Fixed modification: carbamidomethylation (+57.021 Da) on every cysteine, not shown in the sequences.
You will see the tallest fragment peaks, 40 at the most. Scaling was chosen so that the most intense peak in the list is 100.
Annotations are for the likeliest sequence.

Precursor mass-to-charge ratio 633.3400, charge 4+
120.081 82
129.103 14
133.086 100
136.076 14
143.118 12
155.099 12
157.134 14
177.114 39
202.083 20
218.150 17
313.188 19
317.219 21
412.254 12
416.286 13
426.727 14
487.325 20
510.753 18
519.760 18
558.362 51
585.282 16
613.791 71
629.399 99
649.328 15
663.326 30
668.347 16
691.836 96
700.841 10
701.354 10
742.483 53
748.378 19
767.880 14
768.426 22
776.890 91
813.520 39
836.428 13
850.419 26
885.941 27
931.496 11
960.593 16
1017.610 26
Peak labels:
- 629.399: y7
- 691.836: b14-18(2+)
- 776.890: b16-18(2+)
- 120.081: immonium F
- 613.791: b12-18(2+)
- 742.483: y8
- 558.362: y6
- 813.520: y9
- 663.326: b13-18(2+)
- 885.941: b18-18(2+)
- 850.419: b17-18(2+)
- 1017.610: y11
- 317.219: y3
- 487.325: y5
- 748.378: b15-18(2+)
- 313.188: internal AAAV
- 519.760: b10-18(2+)
- 218.150: y2
- 585.282: b11-18(2+)
- 960.593: y10
- 129.103: y1-18
- 416.286: y4
- 700.841: b14(2+)
Possible identities:
1) HRLDAGTFGTMGVGLGFAIAAAVVAK (90%)
PTMs: none
Molecular formula: C114H184N32O31S
Bond coverage: 11 of 25
Source protein: 2-hydroxyacyl-CoA lyase 1 (HACL1, Q9UJ83)
Observed mass: 2529.331 Da

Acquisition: The sample derives from Homo sapiens. Enzyme: trypsin. Ion dissociation was performed by HCD.